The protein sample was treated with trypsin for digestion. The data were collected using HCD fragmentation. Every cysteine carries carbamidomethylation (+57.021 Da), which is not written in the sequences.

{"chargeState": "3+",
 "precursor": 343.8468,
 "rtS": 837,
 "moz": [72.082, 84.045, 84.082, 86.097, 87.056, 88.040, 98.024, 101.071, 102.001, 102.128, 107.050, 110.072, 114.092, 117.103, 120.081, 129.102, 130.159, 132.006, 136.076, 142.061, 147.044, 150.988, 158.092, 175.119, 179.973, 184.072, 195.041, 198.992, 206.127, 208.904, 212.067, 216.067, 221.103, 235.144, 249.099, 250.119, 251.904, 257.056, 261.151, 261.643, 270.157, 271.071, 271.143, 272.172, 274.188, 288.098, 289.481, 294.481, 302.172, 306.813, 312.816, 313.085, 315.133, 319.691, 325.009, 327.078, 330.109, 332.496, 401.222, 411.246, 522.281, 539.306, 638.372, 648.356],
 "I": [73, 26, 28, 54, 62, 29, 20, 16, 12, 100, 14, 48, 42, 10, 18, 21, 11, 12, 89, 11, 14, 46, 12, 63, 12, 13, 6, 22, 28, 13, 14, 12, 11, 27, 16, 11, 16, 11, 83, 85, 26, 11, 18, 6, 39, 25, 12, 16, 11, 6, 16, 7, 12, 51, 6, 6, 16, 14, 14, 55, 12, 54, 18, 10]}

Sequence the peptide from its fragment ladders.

The precursor sits at m/z 343.8468 with charge 3+, so the neutral mass is 1028.519 Da.

y series read C-terminus first; origin at water plus a proton (19.018):
y1 175.119: +156.101 = R
y2 274.188: +99.069 = V
y3 411.246: +137.058 = H
y4 539.306: +128.060 = Q
y5 638.372: +99.066 = V
End of the y ladder to MH+: 391.15 = a gap (residues unknown)

Putting the steps together: <gap 391.15>VQHVR. This is not a full sequence.

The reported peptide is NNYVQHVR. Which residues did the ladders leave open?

The gap of 391.15 is NNY, calculated 391.149.
Total: 1028.515 Da calculated, 1028.519 Da from the precursor.

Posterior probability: 99%
Peak identities:
72.082 immonium V
84.045 immonium Q-NH3
87.056 a1
101.071 immonium Q
110.072 immonium H
136.076 immonium Y
158.092 y1-NH3
175.119 y1
206.127 y3++
212.067 b2-NH3
261.643 y4-NH3++
270.157 y4++
274.188 y2
319.691 y5++
401.222 y6++
411.246 y3
522.281 y4-NH3
539.306 y4
638.372 y5